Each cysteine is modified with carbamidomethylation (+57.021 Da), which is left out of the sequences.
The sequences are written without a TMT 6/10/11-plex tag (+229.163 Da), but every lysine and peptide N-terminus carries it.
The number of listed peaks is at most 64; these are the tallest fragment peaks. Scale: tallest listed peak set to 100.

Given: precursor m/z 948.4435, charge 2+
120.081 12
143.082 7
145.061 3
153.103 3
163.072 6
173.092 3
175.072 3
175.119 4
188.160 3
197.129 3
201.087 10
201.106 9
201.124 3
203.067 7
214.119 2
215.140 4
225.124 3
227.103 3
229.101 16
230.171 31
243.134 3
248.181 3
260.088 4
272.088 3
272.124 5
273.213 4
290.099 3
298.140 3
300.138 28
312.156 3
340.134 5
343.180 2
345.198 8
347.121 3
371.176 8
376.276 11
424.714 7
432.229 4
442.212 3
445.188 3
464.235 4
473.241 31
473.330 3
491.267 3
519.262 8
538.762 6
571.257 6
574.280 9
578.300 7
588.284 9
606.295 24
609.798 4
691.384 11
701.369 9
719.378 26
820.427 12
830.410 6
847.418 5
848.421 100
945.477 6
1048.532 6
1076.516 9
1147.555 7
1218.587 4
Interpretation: DSSSLEPMAAAELSDSG
Posterior probability: 99%
Modifications: only the fixed ones
Molecular formula: C74[13C]4H127N18[15N]O33S
Calculated monoisotopic mass: 1894.8669 Da
Error: +2.9 ppm
Explained intensity: 76%
Taxon: Mus musculus
Neutral mass: 1894.872 Da
Order not shown by the fragments: A11-D15, S16-G17
Peak annotations: 143.082 = internal AA, 145.061 = y2-H2O, 163.072 = y2, 173.092 = internal AE-CO, 175.072 = internal SS, 201.087 = internal AE, 201.106 = internal PM-CO, 201.124 = internal SL, 203.067 = internal SD, 214.119 = internal AAA, 215.140 = internal LE-CO, 225.124 = internal LE-H2O, 227.103 = internal EP, 229.101 = internal PM, 230.171 = cleaved tag, 243.134 = internal LE, 260.088 = y3-H2O, 272.088 = internal SDS-H2O, 272.124 = internal AAE, 290.099 = internal SDS, 300.138 = internal PMA, 345.198 = b1, 347.121 = y4-H2O, 371.176 = internal PMAA, 432.229 = b2, 442.212 = internal PMAAA, 491.267 = a3, 519.262 = b3, 571.257 = internal PMAAAE, 578.300 = a4, 588.284 = b4-H2O, 606.295 = b4, 691.384 = a5, 701.369 = b5-H2O, 719.378 = b5, 820.427 = a6, 830.410 = b6-H2O, 848.421 = b6, 945.477 = b7, 1076.516 = b8, 1147.555 = b9, 1218.587 = b10

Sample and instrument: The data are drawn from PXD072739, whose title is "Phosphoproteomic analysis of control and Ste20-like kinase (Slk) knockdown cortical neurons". Species: Mus musculus. Recorded for this sample: material: cultured cortical neurons; time: 14-15 days in vitro; medium: Basal Medium Eagle with B-27, FBS, glucose, L-glutamine; extract: phosphopeptide enrichment; mixed conditions: control vector (channels 126-128C) and Slk knockdown shRNA (channels 129N-131). Proteins were proteolysed with trypsin. For these measurements the instrument was Q Exactive and fragmentation was done by HCD.